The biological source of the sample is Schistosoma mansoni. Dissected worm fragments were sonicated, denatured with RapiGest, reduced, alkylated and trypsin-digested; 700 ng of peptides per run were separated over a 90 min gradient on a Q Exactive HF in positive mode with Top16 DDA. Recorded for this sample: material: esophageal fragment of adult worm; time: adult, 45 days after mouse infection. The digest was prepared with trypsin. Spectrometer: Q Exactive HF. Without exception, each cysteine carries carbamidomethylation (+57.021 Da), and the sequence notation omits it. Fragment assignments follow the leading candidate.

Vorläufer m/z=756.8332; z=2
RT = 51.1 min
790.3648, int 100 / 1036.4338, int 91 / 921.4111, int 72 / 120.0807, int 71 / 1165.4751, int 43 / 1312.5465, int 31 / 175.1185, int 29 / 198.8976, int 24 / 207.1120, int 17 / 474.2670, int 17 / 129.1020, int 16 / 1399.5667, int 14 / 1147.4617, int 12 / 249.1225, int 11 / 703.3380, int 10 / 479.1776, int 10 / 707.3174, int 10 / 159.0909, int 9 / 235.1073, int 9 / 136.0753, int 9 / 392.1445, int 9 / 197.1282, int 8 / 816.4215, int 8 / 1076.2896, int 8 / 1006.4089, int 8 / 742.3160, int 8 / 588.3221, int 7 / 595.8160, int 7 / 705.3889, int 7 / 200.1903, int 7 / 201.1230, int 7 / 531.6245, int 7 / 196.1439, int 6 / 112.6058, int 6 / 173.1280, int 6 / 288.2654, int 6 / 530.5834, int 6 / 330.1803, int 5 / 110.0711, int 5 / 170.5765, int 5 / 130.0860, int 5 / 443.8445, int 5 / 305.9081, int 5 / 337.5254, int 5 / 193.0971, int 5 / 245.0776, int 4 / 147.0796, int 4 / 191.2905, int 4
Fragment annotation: 120.0807: Imm-F, 173.1280: a2, 175.1185: y1, 201.1230: b2, 207.1120: internal SF-CO, 235.1073: internal SF, 245.0776: internal ED, 330.1803: b3-H2O, 392.1445: internal FED, 474.2670: y4, 479.1776: internal SFED, 703.3380: y6, 790.3648: y7, 921.4111: y8, 1036.4338: y9, 1147.4617: y10-H2O, 1165.4751: y10, 1312.5465: y11, 1399.5667: y12
Suggested sequence: ISFEDMSNDEAVR
Estimated probability: 0.99
Modifications: none
Chemical formula: C62H97N17O25S
Calculated monoisotopic mass: 1511.6562 Da
Backbone bonds with an ion: 9 of 12
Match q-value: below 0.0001
Residues whose order the peaks leave open: N8-D9, E10-V12